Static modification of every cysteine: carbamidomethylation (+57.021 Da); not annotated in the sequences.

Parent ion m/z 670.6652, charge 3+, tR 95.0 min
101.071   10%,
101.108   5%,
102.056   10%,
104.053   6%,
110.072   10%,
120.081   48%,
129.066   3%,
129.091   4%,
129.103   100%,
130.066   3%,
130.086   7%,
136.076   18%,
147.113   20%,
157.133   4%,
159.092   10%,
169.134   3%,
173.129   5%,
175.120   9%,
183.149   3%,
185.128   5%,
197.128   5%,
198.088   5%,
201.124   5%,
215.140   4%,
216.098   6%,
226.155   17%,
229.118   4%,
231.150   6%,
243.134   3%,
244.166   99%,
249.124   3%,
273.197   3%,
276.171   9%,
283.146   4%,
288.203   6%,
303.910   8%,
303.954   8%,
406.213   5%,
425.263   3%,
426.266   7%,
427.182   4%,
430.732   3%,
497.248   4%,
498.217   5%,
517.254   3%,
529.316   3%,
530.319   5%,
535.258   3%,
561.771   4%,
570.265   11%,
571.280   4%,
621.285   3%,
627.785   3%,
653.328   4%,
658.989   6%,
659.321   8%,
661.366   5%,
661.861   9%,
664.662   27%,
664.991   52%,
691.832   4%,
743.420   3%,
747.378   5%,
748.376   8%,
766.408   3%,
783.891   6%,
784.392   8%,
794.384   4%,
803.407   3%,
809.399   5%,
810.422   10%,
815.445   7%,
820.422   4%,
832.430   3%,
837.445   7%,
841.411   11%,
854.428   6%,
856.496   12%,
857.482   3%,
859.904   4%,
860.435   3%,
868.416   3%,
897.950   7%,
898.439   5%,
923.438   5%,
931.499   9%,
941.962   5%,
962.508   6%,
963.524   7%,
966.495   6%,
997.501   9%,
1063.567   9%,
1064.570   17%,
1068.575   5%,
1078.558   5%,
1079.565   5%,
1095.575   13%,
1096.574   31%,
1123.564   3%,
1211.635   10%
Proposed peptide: QSIDALKDWFRDEMQK (confidence 99%)
Modified residues: none; Error: +3.0 ppm; Share of listed intensity explained: 43%; Backbone bonds with an ion: 11 of 15; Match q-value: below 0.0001; Protein match: Eukaryotic translation initiation factor 5B (Eif5b, Q05D44); Location: 1185-1200; Neutral mass: 2008.974 Da; Residues whose order the peaks leave open: Q1-S2, W9-D12
Annotated peaks: y1-H2O at 129.103 | prec-NH3^3 at 664.991 | imm F at 120.081 | prec-H2O^3 at 664.662 | y1 at 147.113 | y8^2 at 570.265 | y13^2 at 841.411 | imm W at 159.092 | imm E at 102.056 | a1 at 101.071 | y11^2 at 748.376 | y12^2 iso1 at 784.392 | y1-NH3 at 130.086 | y14^2 at 897.950 | b2 at 216.098 | b8-NH3 at 854.428 | y12^2 at 783.891 | imm M at 104.053 | b15-H2O^2 at 923.438 | imm K at 101.108 | b2-H2O at 198.088 | b5-NH3 at 498.217 | y3 at 406.213 | b4-NH3 at 427.182 | b13-NH3^2 at 794.384 | y10^2 at 691.832 | b14-NH3^2 at 859.904 | y9^2 at 627.785 | y4 at 535.258 | b14^2 at 868.416

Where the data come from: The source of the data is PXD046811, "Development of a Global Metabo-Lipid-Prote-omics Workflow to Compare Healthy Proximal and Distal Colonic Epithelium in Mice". Origin (species): Mus musculus. Digestion: trypsin. The peptide ions were fragmented by HCD; the mass spectrometer was Q Exactive HF-X.